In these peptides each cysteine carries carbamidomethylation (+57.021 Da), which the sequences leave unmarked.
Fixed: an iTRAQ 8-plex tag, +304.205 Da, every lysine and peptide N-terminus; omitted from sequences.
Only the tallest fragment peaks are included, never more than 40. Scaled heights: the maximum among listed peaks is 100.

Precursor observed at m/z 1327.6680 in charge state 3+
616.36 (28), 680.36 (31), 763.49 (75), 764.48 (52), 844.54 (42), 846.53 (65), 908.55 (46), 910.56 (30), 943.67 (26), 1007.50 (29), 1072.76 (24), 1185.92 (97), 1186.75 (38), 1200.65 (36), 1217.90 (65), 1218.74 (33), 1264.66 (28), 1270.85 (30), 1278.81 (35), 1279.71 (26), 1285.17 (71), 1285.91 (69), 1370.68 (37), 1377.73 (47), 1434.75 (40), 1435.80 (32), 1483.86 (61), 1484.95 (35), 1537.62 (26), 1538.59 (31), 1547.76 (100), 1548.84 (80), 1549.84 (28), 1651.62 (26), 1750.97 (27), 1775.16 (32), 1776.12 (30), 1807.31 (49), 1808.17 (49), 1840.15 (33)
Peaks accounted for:
763.49: y7
910.56: y8 +M(+15.99)
1217.90: y18²⁺
1537.62: y24²⁺
1651.62: y26²⁺ +LD
680.36: b3 +LM(+15.99)D
908.55: b5 +LD
1007.50: b6 +V
1264.66: b8 +EQ
1377.73: b9 +L
1434.75: b10 +G
1547.76: b11 +I
1270.85: b19²⁺
1435.80: b10+i
1548.84: b11+i
Peptide candidates:
- LM(+15.99)DLDVEQLGIPEQEYSCVVKM(+15.99)PSGEFAR (confidence 0.90)
Precursor mass error: -0.2 ppm | Explained intensity: 39% | Cleavages seen: 10 of 28 | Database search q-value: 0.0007 | Protein match: Proliferating cell nuclear antigen (Pcna, P04961) | Protein positions: 118-146

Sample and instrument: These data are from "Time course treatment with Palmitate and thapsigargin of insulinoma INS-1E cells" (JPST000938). Sampled organism(s): Rattus rattus. Enzyme: trypsin. The instrument was LTQ Orbitrap Velos, and the fragmentation method was CID. Fragment masses are of low resolution, good to about 0.5 m/z.